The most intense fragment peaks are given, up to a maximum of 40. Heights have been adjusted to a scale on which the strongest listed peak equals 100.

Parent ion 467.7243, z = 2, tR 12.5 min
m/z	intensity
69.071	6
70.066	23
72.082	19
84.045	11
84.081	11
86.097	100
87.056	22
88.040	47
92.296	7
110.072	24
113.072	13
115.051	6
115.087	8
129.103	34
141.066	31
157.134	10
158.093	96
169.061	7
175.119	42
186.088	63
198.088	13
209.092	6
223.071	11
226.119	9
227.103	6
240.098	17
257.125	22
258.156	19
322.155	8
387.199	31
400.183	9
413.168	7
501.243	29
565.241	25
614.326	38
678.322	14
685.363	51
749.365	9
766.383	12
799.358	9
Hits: {"NAALNEM(ox)R": 0.99}
Intensity explained: 65%
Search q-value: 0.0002
Precursor neutral mass: 933.434 Da
Order not fixed by the main ion series: N1-A2, N5-E6
Peak annotations:
69.071	6	none
70.066	23	none
72.082	19	none
84.045	11	imm(E-18)
84.081	11	none
86.097	100	imm(L/I)
87.056	22	a1
88.040	47	none
92.296	7	none
110.072	24	none
113.072	13	none
115.051	6	none
115.087	8	none
129.103	34	none
141.066	31	none
157.134	10	none
158.093	96	a2
169.061	7	b2-17
175.119	42	y1
186.088	63	b2
198.088	13	none
209.092	6	none
223.071	11	none
226.119	9	none
227.103	6	none
240.098	17	b3-17
257.125	22	b3
258.156	19	y2-64
322.155	8	y2
387.199	31	y3-64
400.183	9	none
413.168	7	none
501.243	29	y4-64
565.241	25	y4
614.326	38	y5-64
678.322	14	y5
685.363	51	y6-64
749.365	9	y6
766.383	12	none
799.358	9	none

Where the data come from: Peptides were produced with trypsin as the protease. Ion dissociation was performed by HCD.